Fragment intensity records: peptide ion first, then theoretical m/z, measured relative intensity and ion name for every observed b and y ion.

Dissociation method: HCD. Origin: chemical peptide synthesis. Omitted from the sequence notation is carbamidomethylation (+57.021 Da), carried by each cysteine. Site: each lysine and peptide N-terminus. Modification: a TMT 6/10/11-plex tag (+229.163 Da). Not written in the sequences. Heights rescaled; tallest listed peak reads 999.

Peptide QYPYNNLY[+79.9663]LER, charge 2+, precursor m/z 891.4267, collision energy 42
```text
175.119  430 <y1>,
304.162  80 <y2>,
358.229  999 <b1>,
417.246  60 <y3>,
521.292  430 <b2>,
618.345  20 <b3>,
660.275  60 <y4>,
773.359  40 <y5>,
781.408  70 <b4>,
887.402  40 <y6>,
895.451  80 <b5>,
1009.494  90 <b6>,
1261.561  40 <y9>
```

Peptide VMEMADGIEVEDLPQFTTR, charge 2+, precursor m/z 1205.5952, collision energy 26
```text
175.119  70 <y1>,
329.239  270 <b1>,
377.214  70 <y3>,
460.279  130 <b2>,
524.283  50 <y4>,
589.322  250 <b3>,
720.362  180 <b4>,
749.394  410 <y6>,
791.399  160 <b5>,
862.478  999 <y7>,
906.426  829 <b6>,
963.448  90 <b7>,
1076.532  190 <b8>,
1106.548  80 <y9>,
1304.643  70 <b10>,
1334.659  140 <y11>,
1504.764  240 <y13>,
1548.712  210 <b12>,
1661.796  50 <b13>
```

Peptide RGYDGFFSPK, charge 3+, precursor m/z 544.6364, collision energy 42
```text
193.639  30 <b1++>,
222.150  50 <b2++>,
237.168  320 <y2++>,
280.684  20 <y3++>,
303.682  10 <b3++>,
361.195  749 <b4++>,
376.276  739 <y1>,
386.271  70 <b1>,
389.706  300 <b5++>,
443.293  20 <b2>,
463.240  140 <b6++>,
473.328  999 <y2>,
536.774  70 <b7++>,
560.361  260 <y3>,
580.290  20 <b8++>,
606.356  40 <b3>,
707.429  90 <y4>,
721.383  180 <b4>,
778.405  140 <b5>,
911.519  30 <y6>,
925.473  110 <b6>,
1072.541  20 <b7>
```

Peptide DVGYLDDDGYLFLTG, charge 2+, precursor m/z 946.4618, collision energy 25
```text
177.087  185 <y2>,
290.171  185 <y3>,
437.239  71 <y4>,
664.350  228 <b4>,
777.434  200 <b5>,
892.461  114 <b6>,
1007.488  157 <b7>,
1122.515  185 <b8>,
1179.537  899 <b9>,
1342.600  999 <b10>,
1455.684  870 <b11>
```

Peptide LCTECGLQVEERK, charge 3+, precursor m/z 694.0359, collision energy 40
```text
266.692  272 <y2++>,
331.213  441 <y3++>,
343.254  428 <b1>,
376.276  999 <y1>,
445.269  234 <y5++>,
503.285  285 <b2>,
509.298  78 <y6++>,
604.333  143 <b3>,
661.419  169 <y3>,
674.366  130 <y9++>,
733.375  441 <b4>,
738.888  117 <y10++>,
789.411  130 <y11++>,
790.462  104 <y4>,
869.427  285 <y12++>,
889.530  208 <y5>,
893.406  195 <b5>,
950.427  791 <b6>,
1017.589  195 <y6>,
1063.511  285 <b7>,
1187.695  195 <y8>,
1191.570  234 <b8>,
1347.725  143 <y9>,
1419.681  130 <b10>
```

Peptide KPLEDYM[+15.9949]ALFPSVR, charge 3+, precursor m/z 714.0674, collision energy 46
```text
175.119  390 <y1>,
229.640  20 <y4++>,
274.187  70 <y2>,
294.218  170 <b1++>,
342.744  60 <b2++>,
361.219  30 <y3>,
399.286  90 <b3++>,
458.272  270 <y4>,
463.807  140 <b4++>,
521.321  999 <b5++>,
587.428  220 <b1>,
602.853  260 <b6++>,
605.341  120 <y5>,
676.370  50 <b7++>,
711.889  10 <b8++>,
718.425  80 <y6>,
789.462  120 <y7>,
797.565  10 <b3>,
1041.635  50 <b5>,
1204.698  20 <b6>
```

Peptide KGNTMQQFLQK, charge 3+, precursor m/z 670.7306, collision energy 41
```text
252.671  10 <y2++>,
294.218  50 <b1++>,
322.728  50 <b2++>,
376.276  959 <y1>,
379.750  420 <b3++>,
430.274  699 <b4++>,
495.794  619 <b5++>,
504.334  949 <y2>,
559.823  999 <b6++>,
587.428  170 <b1>,
617.418  669 <y3>,
623.853  899 <b7++>,
644.450  40 <b2>,
697.387  180 <b8++>,
753.929  50 <b9++>,
758.492  210 <b3>,
764.487  480 <y4>,
817.958  20 <b10++>,
859.540  190 <b4>,
892.545  170 <y5>,
990.581  220 <b5>,
1020.604  80 <y6>,
1118.639  200 <b6>,
1151.644  30 <y7>,
1246.698  90 <b7>,
1252.692  10 <y8>,
1366.735  30 <y9>,
1393.766  30 <b8>,
1423.756  30 <y10>
```

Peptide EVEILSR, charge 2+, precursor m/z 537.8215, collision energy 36
```text
175.119  599 <y1>,
262.151  80 <y2>,
359.213  310 <b1>,
375.235  60 <y3>,
458.281  170 <b2>,
488.319  350 <y4>,
587.324  999 <b3>,
617.362  110 <y5>,
700.408  899 <b4>,
716.430  350 <y6>,
813.492  400 <b5>,
900.524  210 <b6>
```